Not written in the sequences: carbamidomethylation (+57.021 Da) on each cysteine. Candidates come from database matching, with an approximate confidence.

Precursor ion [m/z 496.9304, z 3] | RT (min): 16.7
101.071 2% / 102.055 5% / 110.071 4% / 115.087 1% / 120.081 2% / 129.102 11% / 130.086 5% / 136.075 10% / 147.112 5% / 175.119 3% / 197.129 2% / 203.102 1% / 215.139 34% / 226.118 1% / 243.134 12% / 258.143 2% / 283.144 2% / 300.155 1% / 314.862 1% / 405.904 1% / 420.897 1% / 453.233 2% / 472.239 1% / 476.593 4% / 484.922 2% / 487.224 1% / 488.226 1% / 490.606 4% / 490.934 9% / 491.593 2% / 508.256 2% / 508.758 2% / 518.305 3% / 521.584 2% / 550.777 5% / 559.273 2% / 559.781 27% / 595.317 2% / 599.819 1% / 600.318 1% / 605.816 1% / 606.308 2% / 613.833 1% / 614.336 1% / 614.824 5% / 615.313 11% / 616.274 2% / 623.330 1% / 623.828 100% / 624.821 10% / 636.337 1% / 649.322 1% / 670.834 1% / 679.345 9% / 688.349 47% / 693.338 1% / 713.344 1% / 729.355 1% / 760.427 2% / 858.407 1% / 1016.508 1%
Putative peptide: ILEMQNELKQSR [about even, 45%]; IELMQNELKQSR [less likely, 10%]
The order of two neighbouring residues is in doubt.
Labelled peaks (first sequence): 688.35 (y11++), 615.31 (b5), 490.93 (parent-H2O+++), 679.35 (y11-H2O++), 102.06 (imm(E)), 518.31 (y4), 175.12 (y1), 760.43 (y6), 101.07 (imm(Q)), 614.34 (b10++), 858.41 (b7), 649.32 (b11-NH3++), 605.82 (b10-NH3++), 729.36 (b6)

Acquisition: Organism: Homo sapiens. Enzyme used for proteolysis: trypsin. The method of fragmentation was HCD.